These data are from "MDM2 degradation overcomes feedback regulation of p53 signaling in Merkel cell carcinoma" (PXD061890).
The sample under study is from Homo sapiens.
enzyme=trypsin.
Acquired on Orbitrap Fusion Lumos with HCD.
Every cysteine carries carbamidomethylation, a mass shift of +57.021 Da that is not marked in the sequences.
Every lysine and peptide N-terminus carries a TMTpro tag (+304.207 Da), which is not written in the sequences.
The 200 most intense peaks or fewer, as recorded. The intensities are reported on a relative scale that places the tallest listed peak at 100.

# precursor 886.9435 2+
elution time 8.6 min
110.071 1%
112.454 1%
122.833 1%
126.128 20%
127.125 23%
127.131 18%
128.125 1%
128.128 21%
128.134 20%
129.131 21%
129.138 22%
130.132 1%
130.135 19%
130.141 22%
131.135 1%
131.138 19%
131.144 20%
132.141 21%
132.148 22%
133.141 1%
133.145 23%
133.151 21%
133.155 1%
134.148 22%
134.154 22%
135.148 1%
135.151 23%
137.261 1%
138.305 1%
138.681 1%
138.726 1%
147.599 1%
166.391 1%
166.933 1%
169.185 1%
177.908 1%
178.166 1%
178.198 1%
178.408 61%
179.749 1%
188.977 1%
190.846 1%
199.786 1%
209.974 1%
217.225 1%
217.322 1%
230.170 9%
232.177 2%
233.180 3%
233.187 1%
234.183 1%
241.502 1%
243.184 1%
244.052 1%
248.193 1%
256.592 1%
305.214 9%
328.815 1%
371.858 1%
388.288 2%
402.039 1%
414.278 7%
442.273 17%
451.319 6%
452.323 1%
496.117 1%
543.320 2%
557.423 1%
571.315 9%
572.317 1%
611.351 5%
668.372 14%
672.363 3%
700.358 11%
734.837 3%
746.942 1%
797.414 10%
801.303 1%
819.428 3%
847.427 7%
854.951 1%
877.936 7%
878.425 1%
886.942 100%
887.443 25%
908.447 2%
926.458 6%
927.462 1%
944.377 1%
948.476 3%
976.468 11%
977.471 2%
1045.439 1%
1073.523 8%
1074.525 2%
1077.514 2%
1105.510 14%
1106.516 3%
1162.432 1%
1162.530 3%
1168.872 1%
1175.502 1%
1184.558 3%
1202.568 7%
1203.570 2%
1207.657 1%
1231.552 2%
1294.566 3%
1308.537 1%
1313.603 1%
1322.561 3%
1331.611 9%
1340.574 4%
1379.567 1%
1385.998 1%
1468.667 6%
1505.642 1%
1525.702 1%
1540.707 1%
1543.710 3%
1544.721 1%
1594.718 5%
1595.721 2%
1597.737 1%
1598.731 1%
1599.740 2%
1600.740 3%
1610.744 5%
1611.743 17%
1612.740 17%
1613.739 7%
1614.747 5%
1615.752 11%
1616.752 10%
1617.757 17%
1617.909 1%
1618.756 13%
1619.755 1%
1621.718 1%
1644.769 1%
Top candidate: HEEFEEGCK
Probability correct: 0.99
Calculated monoisotopic mass: 1771.8696 Da
Precursor mass error: +1.6 ppm
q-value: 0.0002
Observed mass: 1771.872 Da
Annotated peaks:
110.071	imm(H)
126.128	reporter
127.125	reporter
127.131	reporter
128.125	reporter
128.128	reporter
128.134	reporter
129.131	reporter
129.138	reporter
130.132	reporter
130.135	reporter
130.141	reporter
131.135	reporter
131.138	reporter
131.144	reporter
132.141	reporter
132.148	reporter
133.141	reporter
133.145	reporter
133.151	reporter
133.155	reporter
134.148	reporter
134.154	reporter
135.148	reporter
135.151	reporter
305.214	cleaved tag
414.278	a1
442.273	b1
451.319	y1
452.323	y1 13C
543.320	a2
571.315	b2
572.317	b2 13C
611.351	y2
668.372	y3
672.363	a3
700.358	b3
797.414	y4
819.428	a4
847.427	b4
877.936	prec-H2O(2+)
878.425	prec-NH3(2+)
886.942	prec(2+)
887.443	prec(2+) 13C
908.447	y5-H2O
926.458	y5
927.462	y5 13C
948.476	a5
976.468	b5
977.471	b5 13C
1073.523	y6
1074.525	y6 13C
1077.514	a6
1105.510	b6
1106.516	b6 13C
1162.530	b7
1184.558	y7-H2O
1202.568	y7
1203.570	y7 13C
1294.566	a8
1313.603	y8-H2O
1322.561	b8
1331.611	y8